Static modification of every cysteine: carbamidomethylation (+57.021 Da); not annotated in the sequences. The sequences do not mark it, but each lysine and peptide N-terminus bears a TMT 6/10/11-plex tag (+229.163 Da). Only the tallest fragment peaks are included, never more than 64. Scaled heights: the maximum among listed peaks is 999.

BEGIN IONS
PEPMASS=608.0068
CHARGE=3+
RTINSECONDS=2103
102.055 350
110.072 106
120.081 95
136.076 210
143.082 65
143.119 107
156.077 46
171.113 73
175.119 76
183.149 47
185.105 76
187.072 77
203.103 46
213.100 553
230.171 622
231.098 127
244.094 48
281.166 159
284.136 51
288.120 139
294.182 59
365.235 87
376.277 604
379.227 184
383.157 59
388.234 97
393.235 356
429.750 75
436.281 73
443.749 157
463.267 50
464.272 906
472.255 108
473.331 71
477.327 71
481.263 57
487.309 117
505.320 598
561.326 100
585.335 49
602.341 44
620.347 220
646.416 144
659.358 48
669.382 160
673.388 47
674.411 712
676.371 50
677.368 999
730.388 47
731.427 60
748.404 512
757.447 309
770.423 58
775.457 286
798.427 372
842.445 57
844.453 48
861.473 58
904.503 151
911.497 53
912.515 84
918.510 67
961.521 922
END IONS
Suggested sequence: YAPLTEGLAGDEK
Probability correct: 0.99
Monoisotopic mass: 1820.9926 Da
Error: +3.3 ppm
Explained intensity: 72%
Backbone bonds with an ion: 12 of 12
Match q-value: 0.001
Species: Homo sapiens
Observed mass: 1820.999 Da
Specificity: one end was not made by the enzyme
Order taken from the database: none
Peak annotations: imm E at 102.055, imm Y at 136.076, internal GL-CO at 143.119, internal GL at 171.113, internal EG at 187.072, internal TE-CO at 203.103, tag ion at 230.171, internal TE at 231.098, internal AGD at 244.094, internal TEG at 288.120, y1 at 376.277, b1 at 393.235, a2 at 436.281, b2 at 464.272, y2-H2O at 487.309, y2 at 505.320, b3 at 561.326, y3 at 620.347, a4 at 646.416, y4-H2O at 659.358, b4 at 674.411, y4 at 677.368, y5-H2O at 730.388, y5 at 748.404, b5-H2O at 757.447, b5 at 775.457, b6 at 904.503, y7 at 918.510, b7 at 961.521

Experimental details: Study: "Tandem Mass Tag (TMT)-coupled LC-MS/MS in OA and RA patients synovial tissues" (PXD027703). Species: Homo sapiens. Experimental condition: run type: fraction series; material: synovial tissue; mixed groups: rheumatoid arthritis pools and osteoarthritis pools; extract: high pH reversed-phase peptide fraction. The proteins were cleaved with trypsin. These are HCD spectra acquired on Q Exactive.